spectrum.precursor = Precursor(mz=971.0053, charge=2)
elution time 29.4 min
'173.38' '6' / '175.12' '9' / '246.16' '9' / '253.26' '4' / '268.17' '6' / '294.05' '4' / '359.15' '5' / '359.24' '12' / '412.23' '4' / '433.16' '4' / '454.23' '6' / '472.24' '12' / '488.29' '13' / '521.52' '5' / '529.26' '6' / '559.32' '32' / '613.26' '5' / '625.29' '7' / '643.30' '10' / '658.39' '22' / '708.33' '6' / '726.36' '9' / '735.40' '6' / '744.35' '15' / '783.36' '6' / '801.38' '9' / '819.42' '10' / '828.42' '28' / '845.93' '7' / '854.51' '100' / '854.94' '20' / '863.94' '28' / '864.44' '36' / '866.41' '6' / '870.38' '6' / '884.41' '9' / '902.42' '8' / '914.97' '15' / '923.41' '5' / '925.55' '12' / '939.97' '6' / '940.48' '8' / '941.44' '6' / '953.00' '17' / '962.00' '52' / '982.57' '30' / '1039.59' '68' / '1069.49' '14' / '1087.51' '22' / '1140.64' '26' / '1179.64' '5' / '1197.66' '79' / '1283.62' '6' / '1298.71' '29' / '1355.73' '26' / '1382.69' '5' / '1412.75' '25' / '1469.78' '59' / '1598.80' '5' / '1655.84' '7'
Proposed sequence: ITAGEGGGTGTGGAPVVAEIAR
Probability correct: 0.99
Mods: none; Precursor error: -0.1 ppm; Cleavages seen: 18 of 21; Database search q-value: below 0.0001; Species: Ferrimicrobium acidiphilum; Precursor neutral mass: 1939.996 Da; Order not shown by the fragments: I1-T2, G4-E5, P15-V16
Fragment annotation:
854.51  y8
1197.66  y13
1039.59  y11
1469.78  y17
962.00  p-H2O++
864.44  y20++ M+1
559.32  y5
982.57  y10
1298.71  y14
828.42  y19++
863.94  y20++
1140.64  y12
1355.73  y15
1412.75  y16
658.39  y6
1087.51  b14
854.94  y20-H2O++
744.35  b9
1069.49  b14-H2O
488.29  y4
925.55  y9
472.24  b5
359.24  y3
819.42  y19-H2O++
643.30  b8
884.41  b11-H2O
801.38  b10
246.16  y2
175.12  y1
902.42  b11
625.29  b8-H2O
1655.84  y19
735.40  y17++
1283.62  b16
454.23  b5-H2O
783.36  b10-H2O
268.17  b3-H2O
529.26  b6
941.44  b12-H2O
1382.69  b17
1179.64  y13-H2O
359.15  internal-TAGE

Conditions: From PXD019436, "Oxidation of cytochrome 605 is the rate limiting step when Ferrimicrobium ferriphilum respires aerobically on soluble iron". Sample organism: Ferrimicrobium acidiphilum DSM 19497. Sample conditions: strain: DSM 19497; material: cells. Protein digestion was performed with trypsin. For these measurements the instrument was Orbitrap Fusion and fragmentation was done by HCD.